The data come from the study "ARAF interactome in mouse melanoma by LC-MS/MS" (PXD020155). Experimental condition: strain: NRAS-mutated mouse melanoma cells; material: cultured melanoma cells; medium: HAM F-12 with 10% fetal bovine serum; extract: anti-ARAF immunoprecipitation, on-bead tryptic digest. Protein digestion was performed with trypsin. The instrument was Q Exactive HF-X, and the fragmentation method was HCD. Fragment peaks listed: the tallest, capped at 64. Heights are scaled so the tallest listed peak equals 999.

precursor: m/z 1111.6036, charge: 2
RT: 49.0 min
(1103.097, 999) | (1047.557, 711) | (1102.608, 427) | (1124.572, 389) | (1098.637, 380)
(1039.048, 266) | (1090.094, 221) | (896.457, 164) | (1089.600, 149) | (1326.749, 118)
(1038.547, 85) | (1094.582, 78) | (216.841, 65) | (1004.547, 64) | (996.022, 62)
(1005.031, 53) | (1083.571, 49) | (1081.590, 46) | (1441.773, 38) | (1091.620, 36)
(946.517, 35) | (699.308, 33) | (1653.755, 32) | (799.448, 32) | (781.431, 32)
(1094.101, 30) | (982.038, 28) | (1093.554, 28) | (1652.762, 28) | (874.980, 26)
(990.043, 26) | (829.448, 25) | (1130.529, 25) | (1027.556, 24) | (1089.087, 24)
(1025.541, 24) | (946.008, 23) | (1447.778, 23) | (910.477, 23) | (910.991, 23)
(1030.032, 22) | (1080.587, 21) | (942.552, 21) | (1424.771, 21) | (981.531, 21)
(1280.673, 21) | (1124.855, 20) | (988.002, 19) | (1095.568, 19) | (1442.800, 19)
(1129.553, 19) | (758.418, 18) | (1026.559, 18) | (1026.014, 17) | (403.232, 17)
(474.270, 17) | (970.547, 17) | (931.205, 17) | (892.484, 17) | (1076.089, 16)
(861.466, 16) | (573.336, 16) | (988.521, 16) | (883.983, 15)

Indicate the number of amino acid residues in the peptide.
21 residues long.

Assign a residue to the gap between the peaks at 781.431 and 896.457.
A difference of 115.026 is observed; it matches aspartate (D), residue mass 115.027.

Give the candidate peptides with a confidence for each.
LTPQGQRDLDRIAGQVAAANK
How sure: 99%

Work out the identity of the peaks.
1103.097 is prec-NH3++; 1102.608 is prec-H2O++; 1124.572 is b10; 1098.637 is y11; 896.457 is b8; 1326.749 is y13; 1038.547 is b20++; 1004.547 is y19++; 996.022 is y19-NH3++; 1441.773 is y14; 946.517 is b18++ 13C; 799.448 is y15++; 781.431 is b7; 982.038 is b19++ 13C; 874.980 is b16++; 829.448 is y9; 946.008 is b18++; 1447.778 is b13-NH3; 910.477 is b17++; 1030.032 is b20-NH3++; 942.552 is y10; 1424.771 is y14-NH3; 981.531 is b19++; 1280.673 is b11; 758.418 is y8; 403.232 is y4; 474.270 is y5; 573.336 is y6

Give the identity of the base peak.
Assignment for m/z 1103.097: prec-NH3++, i.e. the whole peptide after loss of ammonia.